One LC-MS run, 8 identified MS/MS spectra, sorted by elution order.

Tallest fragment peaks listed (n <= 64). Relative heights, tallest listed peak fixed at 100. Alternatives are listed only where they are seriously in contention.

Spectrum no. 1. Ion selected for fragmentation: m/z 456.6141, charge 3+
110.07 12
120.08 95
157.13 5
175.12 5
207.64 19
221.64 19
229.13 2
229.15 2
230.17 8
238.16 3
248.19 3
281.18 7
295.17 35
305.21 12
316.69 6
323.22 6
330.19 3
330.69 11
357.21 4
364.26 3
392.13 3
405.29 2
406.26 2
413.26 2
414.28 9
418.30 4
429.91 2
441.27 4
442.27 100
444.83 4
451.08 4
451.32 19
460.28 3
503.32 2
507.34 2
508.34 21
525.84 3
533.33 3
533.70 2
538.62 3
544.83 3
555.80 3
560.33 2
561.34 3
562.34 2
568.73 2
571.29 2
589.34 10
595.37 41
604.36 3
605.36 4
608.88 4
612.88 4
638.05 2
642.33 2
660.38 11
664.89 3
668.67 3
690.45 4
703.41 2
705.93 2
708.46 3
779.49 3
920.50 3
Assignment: (tmtpro)-HFALSGK(tmtpro)
Reliability: 0.99
Not ruled out: nothing close
Elemental formula: C51[13C]14H104N12[15N]4O15
Order not shown by the fragments: none
Peak identities:
ion	m/z
y_1	451.32
y_2	508.34
y_3	595.37
y_4	708.46
y_5	779.49
b_1	442.27
b_1^2	221.64
b_2	589.34
b_2^2	295.17
b_3	660.38
b_3^2	330.69
y_4-H2O	690.45
a_1	414.28
a_2	561.34
imm H	110.07
imm F	120.08
cleaved tag	305.21

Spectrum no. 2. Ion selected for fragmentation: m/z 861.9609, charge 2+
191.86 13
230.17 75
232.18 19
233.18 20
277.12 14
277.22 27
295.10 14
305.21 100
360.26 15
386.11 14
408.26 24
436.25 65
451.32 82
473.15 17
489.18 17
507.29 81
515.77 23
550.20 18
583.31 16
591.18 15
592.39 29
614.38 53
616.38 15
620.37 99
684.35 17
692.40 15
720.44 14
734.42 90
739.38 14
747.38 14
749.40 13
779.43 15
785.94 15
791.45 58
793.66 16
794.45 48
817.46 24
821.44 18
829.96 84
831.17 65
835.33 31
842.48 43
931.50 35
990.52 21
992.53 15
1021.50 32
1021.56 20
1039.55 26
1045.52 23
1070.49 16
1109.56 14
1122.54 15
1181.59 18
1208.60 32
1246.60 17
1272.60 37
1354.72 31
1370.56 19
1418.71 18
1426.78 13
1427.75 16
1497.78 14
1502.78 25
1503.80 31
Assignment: (tmtpro)-MALNM(ox)NNYK(tmtpro)
Reliability: 0.99
Not ruled out: nothing close
Elemental formula: C62[13C]14H125N15[15N]4O21S2
Order not shown by the fragments: M5-N7
Peak identities:
ion	m/z
y_1	451.32
y_2	614.38
b_1	436.25
b_2	507.29
b_3	620.37
b_4	734.42
b_8	1272.60
y_6-CH4SO	1039.55
b_5-CH4SO	817.46
b_6-CH4SO	931.50
b_8-CH4SO	1208.60
a_1	408.26
a_3	592.39
p-CH4SO^2	829.96
cleaved tag	305.21

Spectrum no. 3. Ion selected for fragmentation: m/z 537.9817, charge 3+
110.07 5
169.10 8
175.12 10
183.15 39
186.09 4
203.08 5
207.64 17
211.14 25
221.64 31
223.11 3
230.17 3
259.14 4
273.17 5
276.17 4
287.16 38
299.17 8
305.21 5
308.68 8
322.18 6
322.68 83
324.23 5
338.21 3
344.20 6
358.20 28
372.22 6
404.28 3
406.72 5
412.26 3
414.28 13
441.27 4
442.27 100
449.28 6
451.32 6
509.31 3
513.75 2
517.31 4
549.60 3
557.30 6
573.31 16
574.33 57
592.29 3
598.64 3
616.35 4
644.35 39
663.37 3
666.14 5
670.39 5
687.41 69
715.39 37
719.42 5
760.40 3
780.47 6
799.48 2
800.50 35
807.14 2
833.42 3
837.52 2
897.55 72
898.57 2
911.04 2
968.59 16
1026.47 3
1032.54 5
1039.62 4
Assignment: (tmtpro)-HMAAPLIGQLTR
Reliability: 0.99
Not ruled out: nothing close
Elemental formula: C65[13C]7H123N19[15N]2O18S
Order not shown by the fragments: Q9-L10
Peak identities:
ion	m/z
y_1	175.12
y_2	276.17
y_4	517.31
y_5	574.33
y_6	687.41
y_7	800.50
y_8	897.55
y_8^2	449.28
y_9	968.59
y_10	1039.62
b_1	442.27
b_1^2	221.64
b_2	573.31
b_2^2	287.16
b_3	644.35
b_3^2	322.68
b_4	715.39
b_4^2	358.20
b_5^2	406.72
b_11^2	719.42
y_2-NH3	259.14
y_3-NH3	372.22
y_5-NH3	557.30
y_6-NH3	670.39
a_1	414.28
a_3	616.35
int AP	169.10
int PL-CO	183.15
int GQ	186.09
int MA	203.08
int PL	211.14
int IGQ	299.17
int PLI	324.23
int PLIGQ	509.31
imm H	110.07
cleaved tag	305.21

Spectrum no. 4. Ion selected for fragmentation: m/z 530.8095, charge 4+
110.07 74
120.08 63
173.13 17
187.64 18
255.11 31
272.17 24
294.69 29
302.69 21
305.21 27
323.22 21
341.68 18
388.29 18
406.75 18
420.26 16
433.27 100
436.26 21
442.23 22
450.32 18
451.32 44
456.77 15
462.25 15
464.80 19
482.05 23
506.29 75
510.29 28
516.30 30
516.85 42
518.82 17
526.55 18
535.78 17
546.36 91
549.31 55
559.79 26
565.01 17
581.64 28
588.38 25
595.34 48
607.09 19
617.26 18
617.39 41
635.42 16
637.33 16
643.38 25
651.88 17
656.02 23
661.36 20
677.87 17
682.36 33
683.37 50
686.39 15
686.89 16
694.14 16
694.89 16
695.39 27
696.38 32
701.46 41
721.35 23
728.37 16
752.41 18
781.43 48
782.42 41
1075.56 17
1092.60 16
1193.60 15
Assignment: (tmtpro)-GAIANSLTC(cam)VQLHK(tmtpro)
Reliability: 0.99
Not ruled out: nothing close
Elemental formula: C80[13C]14H160N22[15N]4O26S
Order not shown by the fragments: G1-A2, T8-C9, V10-Q11
Peak identities:
ion	m/z
y_1	451.32
y_2	588.38
y_2^2	294.69
y_3	701.46
y_5^2	464.80
y_7^2	595.34
y_8^2	651.88
y_9^2	695.39
y_10^2	752.41
b_2	433.27
b_3	546.36
b_4	617.39
y_4-NH3^2	406.75
y_9-H2O^2	686.39
p-NH3^4	526.55
imm H	110.07
cleaved tag	305.21
y_9-H2O^2 M+1	686.89

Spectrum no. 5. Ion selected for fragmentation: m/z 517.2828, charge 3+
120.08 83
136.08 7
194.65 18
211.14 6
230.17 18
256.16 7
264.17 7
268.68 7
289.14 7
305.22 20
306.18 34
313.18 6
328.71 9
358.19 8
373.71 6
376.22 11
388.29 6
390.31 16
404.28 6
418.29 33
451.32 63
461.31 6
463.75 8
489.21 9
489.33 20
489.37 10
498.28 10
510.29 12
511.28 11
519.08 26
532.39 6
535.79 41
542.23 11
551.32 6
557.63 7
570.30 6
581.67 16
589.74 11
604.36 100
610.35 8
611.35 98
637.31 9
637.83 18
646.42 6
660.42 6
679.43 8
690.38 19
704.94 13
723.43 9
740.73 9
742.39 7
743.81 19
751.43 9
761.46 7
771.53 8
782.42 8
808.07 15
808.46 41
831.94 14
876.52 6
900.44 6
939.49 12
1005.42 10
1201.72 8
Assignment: (tmtpro)-IADFGMC(cam)K(tmtpro)
Reliability: 0.90
Not ruled out: (tmtpro)-LADFGMC(cam)K(tmtpro) 0.05
Elemental formula: C56[13C]14H114N12[15N]4O18S2
Order not shown by the fragments: none
Peak identities, taking the likeliest candidate:
ion	m/z
y_1	451.32
y_2	611.35
y_2^2	306.18
y_3	742.39
b_1	418.29
b_2	489.33
b_3	604.36
b_4	751.43
b_5	808.46
b_6	939.49
a_1	390.31
a_4	723.43
p-H2O^3	511.28
imm F	120.08

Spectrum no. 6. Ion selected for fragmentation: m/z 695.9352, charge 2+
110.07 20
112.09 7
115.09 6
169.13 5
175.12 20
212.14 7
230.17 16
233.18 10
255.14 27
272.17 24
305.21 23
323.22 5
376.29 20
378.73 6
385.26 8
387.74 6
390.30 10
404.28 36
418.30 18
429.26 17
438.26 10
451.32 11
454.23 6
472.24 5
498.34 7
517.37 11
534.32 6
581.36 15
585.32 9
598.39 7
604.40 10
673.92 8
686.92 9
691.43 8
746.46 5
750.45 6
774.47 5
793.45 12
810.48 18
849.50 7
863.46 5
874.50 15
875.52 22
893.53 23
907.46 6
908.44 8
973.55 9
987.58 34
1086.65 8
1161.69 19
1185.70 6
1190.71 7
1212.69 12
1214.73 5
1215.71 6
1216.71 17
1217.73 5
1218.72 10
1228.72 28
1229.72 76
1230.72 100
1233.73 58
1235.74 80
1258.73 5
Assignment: (tmtpro)-VLSSTTLLPR
Reliability: 0.99
Not ruled out: nothing close
Elemental formula: C56[13C]7H112N14[15N]2O18
Order not shown by the fragments: none
Peak identities:
ion	m/z
y_1	175.12
y_2	272.17
y_3	385.26
y_4	498.34
y_8	874.50
y_9	987.58
b_1	404.28
b_2	517.37
b_3	604.40
b_4	691.43
b_6	893.53
y_2-NH3	255.14
b_5-H2O	774.47
b_6-H2O	875.52
a_1	376.29
p-H2O^2	686.92
imm R-NH3	112.09
cleaved tag	305.21

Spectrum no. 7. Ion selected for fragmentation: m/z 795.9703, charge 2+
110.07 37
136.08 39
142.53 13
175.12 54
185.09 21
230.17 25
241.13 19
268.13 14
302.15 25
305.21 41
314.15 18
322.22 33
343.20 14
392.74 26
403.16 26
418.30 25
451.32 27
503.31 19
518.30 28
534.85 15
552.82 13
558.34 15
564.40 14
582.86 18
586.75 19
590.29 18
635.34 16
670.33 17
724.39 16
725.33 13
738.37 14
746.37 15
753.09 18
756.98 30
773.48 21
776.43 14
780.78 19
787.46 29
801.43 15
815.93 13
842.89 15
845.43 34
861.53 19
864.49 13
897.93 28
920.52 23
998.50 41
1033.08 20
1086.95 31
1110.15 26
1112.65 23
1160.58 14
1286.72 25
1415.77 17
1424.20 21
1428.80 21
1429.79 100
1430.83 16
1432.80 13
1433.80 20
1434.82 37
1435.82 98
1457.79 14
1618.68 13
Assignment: (tmtpro)-ITQLC(cam)LAAIQR
Reliability: 0.90
Not ruled out: nothing close
Elemental formula: C63[13C]7H124N18[15N]2O19S
Order not shown by the fragments: T2-C5, A7-Q10
Peak identities:
ion	m/z
y_1	175.12
y_5	558.34
b_1	418.30
b_5	920.52
p-NH3^2	787.46
cleaved tag	305.21

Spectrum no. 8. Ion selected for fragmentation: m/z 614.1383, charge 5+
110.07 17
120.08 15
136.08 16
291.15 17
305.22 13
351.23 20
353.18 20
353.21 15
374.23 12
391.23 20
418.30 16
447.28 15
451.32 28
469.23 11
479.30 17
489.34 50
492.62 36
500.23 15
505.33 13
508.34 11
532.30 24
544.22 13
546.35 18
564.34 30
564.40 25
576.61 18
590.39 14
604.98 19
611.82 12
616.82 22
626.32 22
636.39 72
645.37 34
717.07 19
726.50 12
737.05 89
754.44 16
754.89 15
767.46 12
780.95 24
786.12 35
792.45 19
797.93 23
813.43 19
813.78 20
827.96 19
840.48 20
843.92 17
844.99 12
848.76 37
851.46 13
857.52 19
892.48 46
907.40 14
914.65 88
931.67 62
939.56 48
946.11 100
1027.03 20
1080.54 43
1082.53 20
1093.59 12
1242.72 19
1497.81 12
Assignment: (tmtpro)-LAQLQVAYHQLFQEYDNHIK(tmtpro)
Reliability: 0.90
Not ruled out: nothing close
Elemental formula: C129[13C]14H218N32[15N]4O38
Order not shown by the fragments: Q3-Q5, V6-Q13, Y15-N17
Peak identities:
ion	m/z
y_1	451.32
y_2	564.40
y_3^2	351.23
y_6	1093.59
y_7^2	611.82
y_15^3	737.05
b_1	418.30
b_2	489.34
imm H	110.07
imm F	120.08
imm Y	136.08

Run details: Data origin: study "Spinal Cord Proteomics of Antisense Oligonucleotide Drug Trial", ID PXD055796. The sample originates from Homo sapiens. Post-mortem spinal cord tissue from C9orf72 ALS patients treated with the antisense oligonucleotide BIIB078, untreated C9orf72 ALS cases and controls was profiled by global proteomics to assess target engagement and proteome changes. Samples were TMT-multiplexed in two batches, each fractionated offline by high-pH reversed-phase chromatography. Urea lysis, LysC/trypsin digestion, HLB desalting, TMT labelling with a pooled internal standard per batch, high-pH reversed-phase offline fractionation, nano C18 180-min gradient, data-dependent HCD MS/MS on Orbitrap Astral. Experimental condition: run type: fraction series; material: spinal cord tissue; extract: high-pH reversed-phase peptide fraction; fraction: 23. The digest was prepared with trypsin. Acquisition: HCD on Orbitrap Astral.